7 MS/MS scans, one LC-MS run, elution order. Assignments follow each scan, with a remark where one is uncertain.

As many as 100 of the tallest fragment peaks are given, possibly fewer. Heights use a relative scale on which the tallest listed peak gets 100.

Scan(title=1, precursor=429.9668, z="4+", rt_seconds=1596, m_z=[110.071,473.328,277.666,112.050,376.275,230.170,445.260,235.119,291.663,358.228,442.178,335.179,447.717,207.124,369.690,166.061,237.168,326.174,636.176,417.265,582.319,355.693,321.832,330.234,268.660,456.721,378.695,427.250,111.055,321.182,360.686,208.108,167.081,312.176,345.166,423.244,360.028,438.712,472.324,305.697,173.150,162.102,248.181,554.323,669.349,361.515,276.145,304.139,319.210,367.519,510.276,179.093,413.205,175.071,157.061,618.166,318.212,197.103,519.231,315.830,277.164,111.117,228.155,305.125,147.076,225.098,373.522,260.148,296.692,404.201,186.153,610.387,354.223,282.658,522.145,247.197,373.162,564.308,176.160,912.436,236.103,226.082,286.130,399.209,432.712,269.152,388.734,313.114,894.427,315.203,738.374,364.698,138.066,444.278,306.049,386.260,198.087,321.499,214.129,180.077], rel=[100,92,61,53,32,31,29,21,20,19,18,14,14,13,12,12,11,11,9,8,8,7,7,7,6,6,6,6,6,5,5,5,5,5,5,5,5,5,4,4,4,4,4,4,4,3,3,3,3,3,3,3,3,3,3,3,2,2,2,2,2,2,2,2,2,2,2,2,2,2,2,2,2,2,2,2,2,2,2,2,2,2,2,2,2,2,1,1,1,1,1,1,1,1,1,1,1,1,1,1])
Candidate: (+229.16)-QSHSSSS(+79.97)PHPK(+229.16)
Estimated confidence: 65%
Competing matches: (+229.16)-QSHSS(+79.97)SSPHPK(+229.16), probability 20%; (+229.16)-QSHSSS(+79.97)SPHPK(+229.16), probability 10%
Localization is not certain.
Species: Homo sapiens
Fragment ions under the best match: 110.071 immonium H, 473.328 y(2), 376.275 y(1), 230.170 cleaved tag, 445.260 b(2), 235.119 internal PH, 291.663 b(3)++, 358.228 b(1), 335.179 b(4)++, 207.124 internal PH-CO, 369.690 b(5)-H2O++, 237.168 y(2)++, 326.174 b(4)-H2O++, 417.265 a(2), 582.319 b(3), 330.234 a(1), 456.721 b(7)-H3PO4++, 378.695 b(5)++, 427.250 b(2)-H2O, 305.697 y(3)++, 554.323 a(3), 669.349 b(4), 413.205 b(6)-H2O++, 175.071 internal SS, 157.061 internal SS-H2O, 197.103 internal SH-CO, 147.076 internal SS-CO, 225.098 internal SH, 610.387 y(3), 354.223 y(4)++, 282.658 b(3)-H2O++, 564.308 b(3)-H2O, 912.436 b(7)-H3PO4, 388.734 y(5)-H3PO4++, 738.374 b(5)-H2O

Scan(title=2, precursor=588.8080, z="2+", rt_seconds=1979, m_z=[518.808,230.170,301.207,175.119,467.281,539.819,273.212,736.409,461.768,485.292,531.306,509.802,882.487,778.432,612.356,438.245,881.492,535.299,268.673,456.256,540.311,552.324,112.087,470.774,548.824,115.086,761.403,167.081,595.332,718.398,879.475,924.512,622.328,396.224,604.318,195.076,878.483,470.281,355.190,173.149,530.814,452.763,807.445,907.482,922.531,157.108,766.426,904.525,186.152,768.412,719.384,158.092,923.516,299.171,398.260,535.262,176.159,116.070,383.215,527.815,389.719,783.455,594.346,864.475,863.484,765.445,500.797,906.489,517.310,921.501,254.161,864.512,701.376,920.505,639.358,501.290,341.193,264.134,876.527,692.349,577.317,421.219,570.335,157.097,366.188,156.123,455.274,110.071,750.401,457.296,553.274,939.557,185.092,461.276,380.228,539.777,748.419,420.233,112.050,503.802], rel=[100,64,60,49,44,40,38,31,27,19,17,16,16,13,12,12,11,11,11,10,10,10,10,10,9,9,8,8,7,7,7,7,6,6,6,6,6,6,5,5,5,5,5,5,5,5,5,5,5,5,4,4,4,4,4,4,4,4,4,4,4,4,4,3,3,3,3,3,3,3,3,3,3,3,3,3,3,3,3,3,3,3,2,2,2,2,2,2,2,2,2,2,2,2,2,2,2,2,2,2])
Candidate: (+229.16)-APS(+79.97)PPSRR
Estimated confidence: 95%
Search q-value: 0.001; Species: Homo sapiens; Order not fixed by the main ion series: P4-R7
Fragment ions: 230.170 cleaved tag, 301.207 b(1), 175.119 y(1), 467.281 b(3)-H3PO4, 539.819 precursor-H3PO4++, 273.212 a(1), 778.432 y(7)-H3PO4, 612.356 y(5), 438.245 internal PPSR, 112.087 immonium R-NH3, 595.332 y(5)-NH3, 452.763 b(7)-H3PO4++, 157.108 y(1)-H2O, 904.525 b(7)-H3PO4, 158.092 y(1)-NH3, 398.260 b(2), 389.719 y(7)-H3PO4++, 594.346 y(5)-H2O, 341.193 y(6)-H3PO4++, 748.419 b(6)-H3PO4

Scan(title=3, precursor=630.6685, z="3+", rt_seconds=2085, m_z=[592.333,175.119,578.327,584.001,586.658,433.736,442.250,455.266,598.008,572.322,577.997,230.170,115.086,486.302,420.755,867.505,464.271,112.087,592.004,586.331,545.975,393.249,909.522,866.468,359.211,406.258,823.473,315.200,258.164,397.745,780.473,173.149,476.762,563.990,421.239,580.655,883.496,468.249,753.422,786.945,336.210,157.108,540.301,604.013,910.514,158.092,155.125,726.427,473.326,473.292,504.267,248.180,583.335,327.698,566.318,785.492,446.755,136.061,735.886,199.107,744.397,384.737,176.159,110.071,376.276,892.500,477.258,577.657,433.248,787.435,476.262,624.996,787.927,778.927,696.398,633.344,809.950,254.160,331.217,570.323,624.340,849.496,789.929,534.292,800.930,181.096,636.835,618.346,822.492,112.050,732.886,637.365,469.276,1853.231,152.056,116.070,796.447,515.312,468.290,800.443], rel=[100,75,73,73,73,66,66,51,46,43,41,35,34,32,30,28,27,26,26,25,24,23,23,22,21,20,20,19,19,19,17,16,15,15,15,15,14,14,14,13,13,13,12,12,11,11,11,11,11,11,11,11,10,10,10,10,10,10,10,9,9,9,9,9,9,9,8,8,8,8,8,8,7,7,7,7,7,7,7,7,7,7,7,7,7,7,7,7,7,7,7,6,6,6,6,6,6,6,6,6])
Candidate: (+229.16)-ERRPDS(+79.97)PTRPTLR
Estimated confidence: 99%
Species: Homo sapiens; Order not fixed by the main ion series: P7-R9, P10-L12
Fragment ions: 175.119 y(1), 433.736 b(5)-NH3++, 442.250 b(5)++, 455.266 y(8)-H3PO4++, 598.008 precursor-H3PO4+++, 230.170 cleaved tag, 486.302 y(4), 420.755 y(7)++, 112.087 immonium R-NH3, 909.522 y(8)-H3PO4, 866.468 b(5)-NH3, 359.211 b(1), 823.473 y(7)-NH3, 476.762 b(6)-H3PO4++, 883.496 b(5), 336.210 b(3)++, 157.108 y(1)-H2O, 158.092 y(1)-NH3, 726.427 y(6)-NH3, 327.698 b(3)-NH3++, 384.737 b(4)++, 433.248 b(5)-H2O++, 624.996 precursor-NH3+++, 331.217 a(1), 822.492 y(7)-H2O, 469.276 y(4)-NH3, 515.312 b(2), 468.290 y(4)-H2O

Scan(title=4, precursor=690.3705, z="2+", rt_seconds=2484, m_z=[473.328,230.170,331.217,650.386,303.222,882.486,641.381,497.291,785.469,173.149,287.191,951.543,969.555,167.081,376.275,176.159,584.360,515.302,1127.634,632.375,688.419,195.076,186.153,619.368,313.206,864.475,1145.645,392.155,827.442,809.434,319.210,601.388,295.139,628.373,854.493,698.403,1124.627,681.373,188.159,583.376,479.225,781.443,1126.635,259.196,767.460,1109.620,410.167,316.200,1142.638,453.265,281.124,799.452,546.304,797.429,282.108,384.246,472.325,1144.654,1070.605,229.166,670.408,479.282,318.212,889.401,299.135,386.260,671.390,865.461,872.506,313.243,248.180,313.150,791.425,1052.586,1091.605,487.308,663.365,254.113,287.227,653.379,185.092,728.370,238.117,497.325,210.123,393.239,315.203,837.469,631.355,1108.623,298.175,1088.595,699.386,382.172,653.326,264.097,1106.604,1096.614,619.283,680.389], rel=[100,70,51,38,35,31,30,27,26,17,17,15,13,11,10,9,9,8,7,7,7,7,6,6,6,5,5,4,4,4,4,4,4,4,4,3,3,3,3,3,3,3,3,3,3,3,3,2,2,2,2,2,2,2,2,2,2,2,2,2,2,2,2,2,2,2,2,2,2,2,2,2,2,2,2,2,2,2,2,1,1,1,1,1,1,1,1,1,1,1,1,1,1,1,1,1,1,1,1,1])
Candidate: (+229.16)-TPS(+79.97)PSQPK(+229.16)
Estimated confidence: 65%
Competing matches: (+229.16)-T(+79.97)PSPSQPK(+229.16), probability 30%
Localization is not certain.
Species: Homo sapiens
Fragment ions under the best match: 473.328 y(2), 230.170 cleaved tag, 331.217 b(1), 303.222 a(1), 641.381 precursor-H3PO4++, 497.291 b(3)-H3PO4, 785.469 y(5), 951.543 y(7)-H3PO4, 167.081 internal PS-H2O, 376.275 y(1), 584.360 y(3)-NH3, 688.419 y(4), 809.434 b(6)-H3PO4, 601.388 y(3), 295.139 internal PSQ-H2O, 854.493 y(6)-H3PO4, 583.376 y(3)-H2O, 767.460 y(5)-H2O, 670.408 y(4)-H2O, 889.401 b(6)-H2O, 671.390 y(4)-NH3, 313.150 internal PSQ, 185.092 internal PS, 393.239 y(5)++

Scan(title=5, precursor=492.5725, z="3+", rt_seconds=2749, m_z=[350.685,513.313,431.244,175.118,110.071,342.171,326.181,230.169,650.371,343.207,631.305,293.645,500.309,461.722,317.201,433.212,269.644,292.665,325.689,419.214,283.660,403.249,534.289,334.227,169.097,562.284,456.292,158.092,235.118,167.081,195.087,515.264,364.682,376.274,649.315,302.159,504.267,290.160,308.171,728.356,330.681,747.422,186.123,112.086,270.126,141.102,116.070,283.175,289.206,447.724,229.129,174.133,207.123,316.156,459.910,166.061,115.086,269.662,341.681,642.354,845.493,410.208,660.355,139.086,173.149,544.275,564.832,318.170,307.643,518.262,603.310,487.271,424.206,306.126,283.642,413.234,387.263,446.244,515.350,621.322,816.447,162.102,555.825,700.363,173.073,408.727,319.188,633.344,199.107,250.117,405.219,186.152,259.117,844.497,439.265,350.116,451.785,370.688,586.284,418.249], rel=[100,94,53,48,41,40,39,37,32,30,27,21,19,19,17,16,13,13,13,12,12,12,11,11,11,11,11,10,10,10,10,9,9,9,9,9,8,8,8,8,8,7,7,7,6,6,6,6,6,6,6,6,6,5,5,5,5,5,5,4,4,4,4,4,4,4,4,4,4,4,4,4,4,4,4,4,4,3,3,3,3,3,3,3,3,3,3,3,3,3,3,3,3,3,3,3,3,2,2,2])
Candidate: (+229.16)-SNMS(+79.97)PHGLPAR
Estimated confidence: 99%
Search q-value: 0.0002; Species: Homo sapiens; Order not fixed by the main ion series: P9-A10
Fragment ions: 513.313 y(5), 431.244 b(2), 175.118 y(1), 110.071 immonium H, 326.181 y(3)-NH3, 230.169 cleaved tag, 650.371 y(6), 343.207 y(3), 631.305 b(4)-H3PO4, 461.722 b(7)-H3PO4++, 317.201 b(1), 433.212 b(6)-H3PO4++, 325.689 y(6)++, 403.249 a(2), 534.289 a(3), 169.097 internal PA, 562.284 b(3), 456.292 y(4), 158.092 y(1)-NH3, 235.118 internal PH, 195.087 internal HG, 308.171 internal HGL, 728.356 b(5)-H3PO4, 747.422 y(7), 112.086 immonium R-NH3, 141.102 internal PA-CO, 289.206 a(1), 229.129 y(2)-NH3, 207.123 internal PH-CO, 459.910 precursor-H3PO4+++, 544.275 b(3)-H2O, 518.262 b(8)-H3PO4++, 413.234 b(2)-H2O, 816.447 y(8)-H3PO4, 408.727 y(8)-H3PO4++, 633.344 y(6)-NH3, 439.265 y(4)-NH3

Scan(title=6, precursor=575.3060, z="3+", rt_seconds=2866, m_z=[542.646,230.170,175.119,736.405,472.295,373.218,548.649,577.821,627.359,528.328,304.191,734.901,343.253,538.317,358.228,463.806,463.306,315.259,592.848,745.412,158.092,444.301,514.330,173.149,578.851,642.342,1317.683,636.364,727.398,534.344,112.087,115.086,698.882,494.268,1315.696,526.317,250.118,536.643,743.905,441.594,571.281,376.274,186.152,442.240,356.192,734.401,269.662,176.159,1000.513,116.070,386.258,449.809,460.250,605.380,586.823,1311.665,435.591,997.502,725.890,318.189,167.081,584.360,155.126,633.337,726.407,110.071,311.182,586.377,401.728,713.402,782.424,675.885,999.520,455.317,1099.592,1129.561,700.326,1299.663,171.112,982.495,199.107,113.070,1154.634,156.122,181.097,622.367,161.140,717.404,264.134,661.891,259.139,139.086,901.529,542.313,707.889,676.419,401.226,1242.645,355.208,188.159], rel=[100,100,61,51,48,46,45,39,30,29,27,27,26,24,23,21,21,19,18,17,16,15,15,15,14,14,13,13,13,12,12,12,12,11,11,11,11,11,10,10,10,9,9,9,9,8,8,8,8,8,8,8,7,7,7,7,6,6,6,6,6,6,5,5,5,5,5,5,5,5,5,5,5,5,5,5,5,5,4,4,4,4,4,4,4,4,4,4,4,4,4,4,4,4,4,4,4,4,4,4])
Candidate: (+229.16)-LEPK(+229.16)EES(+79.97)PTR
Estimated confidence: 99%
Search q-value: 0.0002; Species: Homo sapiens; Order not fixed by the main ion series: P3-K4, P8-T9
Fragment ions: 542.646 precursor-H3PO4+++, 230.170 cleaved tag, 175.119 y(1), 472.295 b(2), 373.218 y(3), 577.821 y(8)-H3PO4++, 627.359 b(7)-H3PO4++, 528.328 b(5)++, 343.253 b(1), 463.806 b(4)++, 315.259 a(1), 592.848 b(6)++, 158.092 y(1)-NH3, 444.301 a(2), 642.342 y(9)-H3PO4++, 112.087 immonium R-NH3, 571.281 y(5)-H3PO4, 442.240 y(4)-H3PO4, 356.192 y(3)-NH3, 584.360 internal EPK(+229.16), 726.407 b(9)-H3PO4++, 713.402 internal EPK(+229.16)E, 675.885 b(8)-H3PO4++, 700.326 y(6)-H3PO4, 1154.634 y(8)-H3PO4, 259.139 y(2)-NH3, 355.208 y(3)-H2O

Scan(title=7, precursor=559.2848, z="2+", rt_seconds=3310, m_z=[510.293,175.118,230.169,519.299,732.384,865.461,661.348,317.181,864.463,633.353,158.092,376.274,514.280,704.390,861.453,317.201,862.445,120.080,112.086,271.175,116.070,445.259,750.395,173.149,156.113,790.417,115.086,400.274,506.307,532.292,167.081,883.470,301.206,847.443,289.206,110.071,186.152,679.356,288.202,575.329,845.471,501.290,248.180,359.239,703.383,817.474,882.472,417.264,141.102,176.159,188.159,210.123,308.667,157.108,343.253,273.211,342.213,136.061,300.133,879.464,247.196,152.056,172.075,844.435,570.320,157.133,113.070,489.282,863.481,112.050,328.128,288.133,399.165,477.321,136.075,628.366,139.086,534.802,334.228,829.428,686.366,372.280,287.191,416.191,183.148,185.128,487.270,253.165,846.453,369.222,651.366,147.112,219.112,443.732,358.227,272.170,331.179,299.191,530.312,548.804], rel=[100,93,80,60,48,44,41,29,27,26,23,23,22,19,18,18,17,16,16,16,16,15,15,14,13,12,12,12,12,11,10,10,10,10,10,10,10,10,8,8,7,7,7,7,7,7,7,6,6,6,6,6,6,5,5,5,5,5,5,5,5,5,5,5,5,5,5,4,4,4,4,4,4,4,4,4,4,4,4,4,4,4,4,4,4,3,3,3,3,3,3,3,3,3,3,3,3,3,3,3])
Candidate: (+229.16)-SQS(+79.97)FALR
Estimated confidence: 99%
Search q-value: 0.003; Species: Homo sapiens; Order not fixed by the main ion series: none
Fragment ions: 510.293 precursor-H3PO4++, 175.118 y(1), 230.169 cleaved tag, 732.384 b(5)-H3PO4, 661.348 b(4)-H3PO4, 158.092 y(1)-NH3, 514.280 b(3)-H3PO4, 317.201 b(1), 120.080 immonium F, 112.086 immonium R-NH3, 271.175 y(2)-NH3, 445.259 b(2), 506.307 y(4), 289.206 a(1), 288.202 y(2), 575.329 y(5)-H3PO4, 845.471 b(6)-H3PO4, 359.239 y(3), 703.383 y(6)-H3PO4, 417.264 a(2), 157.108 y(1)-H2O, 342.213 y(3)-NH3, 489.282 y(4)-NH3

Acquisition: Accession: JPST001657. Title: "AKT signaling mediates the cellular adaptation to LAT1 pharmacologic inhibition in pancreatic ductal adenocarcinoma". This sample is of Homo sapiens origin. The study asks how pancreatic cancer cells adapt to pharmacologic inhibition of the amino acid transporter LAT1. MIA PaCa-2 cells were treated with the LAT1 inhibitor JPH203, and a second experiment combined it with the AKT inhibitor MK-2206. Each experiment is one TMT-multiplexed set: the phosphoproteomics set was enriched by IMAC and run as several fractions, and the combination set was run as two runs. Enzyme used for proteolysis: trypsin. Instrument = Q Exactive.